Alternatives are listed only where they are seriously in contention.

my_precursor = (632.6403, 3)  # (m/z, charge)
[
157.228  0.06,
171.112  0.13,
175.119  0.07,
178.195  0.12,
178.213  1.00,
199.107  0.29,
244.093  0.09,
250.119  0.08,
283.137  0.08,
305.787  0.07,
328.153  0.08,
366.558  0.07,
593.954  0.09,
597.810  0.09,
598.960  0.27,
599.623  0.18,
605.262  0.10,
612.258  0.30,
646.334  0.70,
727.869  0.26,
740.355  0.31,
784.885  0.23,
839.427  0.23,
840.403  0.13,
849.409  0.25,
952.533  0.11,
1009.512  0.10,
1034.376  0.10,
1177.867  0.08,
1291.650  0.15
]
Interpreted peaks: 175.119: y1+ +R | 612.258: y4+ +NYC(+57.02) | 740.355: y5+ +K | 839.427: y6+ +V | 1009.512: y8+ +GL | 597.810: y10++ +NA | 1291.650: y11+ +P | 646.334: y11++ | 727.869: y12++ +Y | 784.885: y13++ +N | 849.409: y14++ +E | 598.960: y15+++ +P | 199.107: b2+ +TP | 328.153: b3+ +E | 605.262: b5+ +NY | 840.403: y14-H2O++ | 171.112: a2+ | 244.093: internal-EN
Plausible peptides:
- TPENYPNAGLVKNYC(+57.02)R (confidence 99%)
Elemental formula: C82H126N24O26S; Monoisotopic mass: 1894.8996 Da; Precursor error: -0.3 ppm; Matched intensity: 65%; Cleavages seen: 11 of 15; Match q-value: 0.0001; Order taken from the database: N7-A8, G9-L10, N13-C15

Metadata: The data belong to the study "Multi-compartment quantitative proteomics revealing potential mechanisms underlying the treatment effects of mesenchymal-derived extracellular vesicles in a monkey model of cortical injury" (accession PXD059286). Source species: Macaca mulatta. Recorded for this sample: material: depleted plasma; health: cortical injury of primary motor cortex; time: 14 days after injury (before second infusion). Digestion was done with trypsin. Mass spectrometer: Orbitrap Fusion Lumos. Fragmentation method: HCD.